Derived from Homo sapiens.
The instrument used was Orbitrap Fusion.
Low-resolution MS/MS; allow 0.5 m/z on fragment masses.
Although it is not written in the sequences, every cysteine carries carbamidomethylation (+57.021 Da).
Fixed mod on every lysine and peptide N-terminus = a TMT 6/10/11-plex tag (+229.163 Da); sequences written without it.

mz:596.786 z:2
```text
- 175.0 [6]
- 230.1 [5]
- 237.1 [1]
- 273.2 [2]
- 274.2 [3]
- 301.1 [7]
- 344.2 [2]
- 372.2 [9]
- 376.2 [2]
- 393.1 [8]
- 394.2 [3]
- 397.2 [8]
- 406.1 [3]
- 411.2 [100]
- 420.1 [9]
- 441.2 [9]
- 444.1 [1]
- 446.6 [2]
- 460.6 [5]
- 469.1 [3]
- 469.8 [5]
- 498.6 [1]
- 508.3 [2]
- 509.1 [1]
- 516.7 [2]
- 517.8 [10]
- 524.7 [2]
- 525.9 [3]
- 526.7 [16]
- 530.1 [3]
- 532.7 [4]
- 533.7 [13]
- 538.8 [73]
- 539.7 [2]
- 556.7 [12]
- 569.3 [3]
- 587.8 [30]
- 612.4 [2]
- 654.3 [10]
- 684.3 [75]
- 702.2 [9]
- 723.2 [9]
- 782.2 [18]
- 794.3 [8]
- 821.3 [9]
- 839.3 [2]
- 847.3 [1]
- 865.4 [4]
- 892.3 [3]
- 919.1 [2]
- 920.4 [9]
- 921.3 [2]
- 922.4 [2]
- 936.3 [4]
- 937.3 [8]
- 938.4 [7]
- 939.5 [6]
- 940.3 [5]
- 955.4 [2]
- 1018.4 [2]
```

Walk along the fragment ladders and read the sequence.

The 2+ precursor ion, m/z 596.786, has neutral mass 1191.557 Da.

The y-ion series, read from the C-terminus, with a start of 19.018 (water plus a proton):
y1 175.0: +156.0 = R
y2 274.2: +99.2 = V
y3 411.2: +137.0 = H
y5 654.3: +243.1 = a gap consistent with D + Q, or E + N, or G + W, or R + S
y7 892.3: +238.0 = a gap consistent with H + T
Beyond the last y ion, up to the whole peptide (MH+): 300.3 = A with the terminal +229.16

Reading from the N-terminal end, the b series starts at a proton (1.007):
b1 301.1: +300.1 = A with the terminal +229.16
b2 372.2: +71.1 = A
b ion 782.2: +410.0 = a gap that this step does not resolve
b ion 1018.4: +236.2 = a gap consistent with H + V
Gap from the last b ion to MH+ - H2O: 156.2 = R

b 372.2 plus y 654.3 differs from the neutral mass plus two protons by 167.1 = a gap that this step does not resolve

The steps fix AA{167.1}{243.1}HVR, where a mass stands for residues that they leave open.

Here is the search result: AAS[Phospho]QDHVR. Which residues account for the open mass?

The gap of 167.1 is S[Phospho], calculated 166.998.
The gap of 243.1 is QD, calculated 243.086.
Its calculated mass is 1191.560 Da, and the precursor gives 1191.557.

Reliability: firm
Assignments:
175.0 → y1
274.2 → y2
411.2 → y3
654.3 → y5
892.3 → y7
301.1 → b1
372.2 → b2
782.2 → b5
1018.4 → b7
393.1 → y3-H2O
508.3 → y4-H2O
723.2 → y6-H3PO4
794.3 → y7-H3PO4
441.2 → b3-H3PO4
569.3 → b4-H3PO4
684.3 → b5-H3PO4
920.4 → b7-H3PO4
273.2 → a1
344.2 → a2
821.3 → b6-H3PO4 or y6
587.8 → parent-H2O(2+)
921.3 → b7-H3PO4 13C